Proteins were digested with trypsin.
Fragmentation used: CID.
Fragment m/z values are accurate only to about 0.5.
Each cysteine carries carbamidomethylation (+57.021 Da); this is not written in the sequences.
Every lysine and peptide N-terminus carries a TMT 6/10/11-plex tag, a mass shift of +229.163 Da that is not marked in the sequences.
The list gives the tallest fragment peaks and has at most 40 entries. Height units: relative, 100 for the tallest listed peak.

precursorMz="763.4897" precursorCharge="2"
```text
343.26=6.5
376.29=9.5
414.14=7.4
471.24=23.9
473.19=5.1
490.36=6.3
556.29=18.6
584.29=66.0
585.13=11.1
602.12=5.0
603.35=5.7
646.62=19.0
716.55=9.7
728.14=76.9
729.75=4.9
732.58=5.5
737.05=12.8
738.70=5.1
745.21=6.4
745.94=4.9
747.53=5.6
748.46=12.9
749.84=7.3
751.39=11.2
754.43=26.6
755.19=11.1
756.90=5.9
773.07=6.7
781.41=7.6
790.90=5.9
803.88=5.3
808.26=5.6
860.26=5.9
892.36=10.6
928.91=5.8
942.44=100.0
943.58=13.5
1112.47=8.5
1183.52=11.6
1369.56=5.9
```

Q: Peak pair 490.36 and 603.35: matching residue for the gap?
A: That is a gap of 112.99, so it matches leucine or isoleucine (L/I) (residue mass 113.08).

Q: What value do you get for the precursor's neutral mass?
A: Evaluating 2 × (m/z − 1.00728) gives 1524.965 Da.

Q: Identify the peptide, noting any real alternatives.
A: LAGIPELLNK (99%)

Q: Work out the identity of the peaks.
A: b1 = 343.26 | y1 = 376.29 | b2 = 414.14 | b3 = 471.24 | y2-NH3 = 473.19 | y2 = 490.36 | a4 = 556.29 | b4 = 584.29 | b4 isotope = 585.13 | y3 = 603.35 | y4 = 716.55 | p-H2O²⁺ = 754.43 | y6 = 942.44 | y6 isotope = 943.58 | y8 = 1112.47 | y9 = 1183.52

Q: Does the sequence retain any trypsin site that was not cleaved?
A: The peptide contains none.